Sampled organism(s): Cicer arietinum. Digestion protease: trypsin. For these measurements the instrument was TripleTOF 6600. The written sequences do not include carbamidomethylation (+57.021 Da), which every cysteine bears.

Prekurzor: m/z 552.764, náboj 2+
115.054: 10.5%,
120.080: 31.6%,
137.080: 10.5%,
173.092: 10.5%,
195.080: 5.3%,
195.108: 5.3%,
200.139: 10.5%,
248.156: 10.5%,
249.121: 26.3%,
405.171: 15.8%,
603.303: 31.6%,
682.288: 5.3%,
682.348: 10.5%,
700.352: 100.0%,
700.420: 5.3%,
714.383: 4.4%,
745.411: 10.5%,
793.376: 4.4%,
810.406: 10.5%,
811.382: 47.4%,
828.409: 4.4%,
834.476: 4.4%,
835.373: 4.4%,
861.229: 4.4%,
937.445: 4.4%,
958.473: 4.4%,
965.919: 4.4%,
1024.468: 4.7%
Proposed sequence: FEQPPEETK
Assignment confidence: 99%
Molecular formula: C49H73N11O18; Explained intensity: 72%; Source protein: Methyl-CpG-binding domain-containing protein 11-like (LOC101505058, A0A1S2YQU2); Protein's organism: Cicer arietinum; Order not shown by the fragments: F1-E2, P5-E7, T8-K9
Assignments: 120.080 [imm(F)]; 248.156 [y2]; 249.121 [a2]; 405.171 [b3]; 603.303 [y5]; 682.348 [y6-H2O]; 700.352 [y6]; 810.406 [y7-H2O]; 811.382 [y7-NH3]; 828.409 [y7]